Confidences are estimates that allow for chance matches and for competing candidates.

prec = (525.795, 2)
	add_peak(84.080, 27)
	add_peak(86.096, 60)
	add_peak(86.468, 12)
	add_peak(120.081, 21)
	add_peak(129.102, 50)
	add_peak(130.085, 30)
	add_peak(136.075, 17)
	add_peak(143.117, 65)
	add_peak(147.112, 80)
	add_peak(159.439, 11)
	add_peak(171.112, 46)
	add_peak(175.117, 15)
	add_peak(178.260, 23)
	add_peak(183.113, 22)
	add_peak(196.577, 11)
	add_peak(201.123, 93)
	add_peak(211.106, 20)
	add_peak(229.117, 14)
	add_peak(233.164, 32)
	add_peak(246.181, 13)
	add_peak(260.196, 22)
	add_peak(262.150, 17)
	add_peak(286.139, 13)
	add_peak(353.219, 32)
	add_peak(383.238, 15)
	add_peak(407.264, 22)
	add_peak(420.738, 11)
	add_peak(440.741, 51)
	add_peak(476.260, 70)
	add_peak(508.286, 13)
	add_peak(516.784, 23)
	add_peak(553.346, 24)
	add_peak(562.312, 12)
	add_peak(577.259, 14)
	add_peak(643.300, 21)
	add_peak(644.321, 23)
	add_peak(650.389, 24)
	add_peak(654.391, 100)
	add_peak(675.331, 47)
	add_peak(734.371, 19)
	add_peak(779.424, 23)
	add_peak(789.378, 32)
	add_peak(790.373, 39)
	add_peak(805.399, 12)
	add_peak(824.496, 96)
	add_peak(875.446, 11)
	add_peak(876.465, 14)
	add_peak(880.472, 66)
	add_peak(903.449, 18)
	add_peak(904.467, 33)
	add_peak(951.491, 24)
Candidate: VATEKDFLK (very high)
PTMs: none
Formula: C48H79N11O15
Calculated mass: 1049.5757 Da
Intensity explained: 46%
Cleavages seen: 7 of 8
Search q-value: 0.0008
Measured neutral mass: 1049.575 Da
Residues the ladder does not order: K5-D6
Interpreted peaks:
  147.112 y1
  260.196 y2
  407.264 y3
  650.389 y5
  779.424 y6
  880.472 y7
  440.741 y7 2+
  476.260 y8 2+
  171.112 b2
  644.321 b6
  904.467 b8
  129.102 y1-H2O
  130.085 y1-NH3
  143.117 a2
  516.784 p-H2O 2+
  84.080 imm K-NH3
  86.096 imm L/I
  120.081 imm F

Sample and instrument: Experimental condition: organism: Saccharomyces cerevisiae. Enzyme used for proteolysis: trypsin. Spectra were acquired by HCD fragmentation.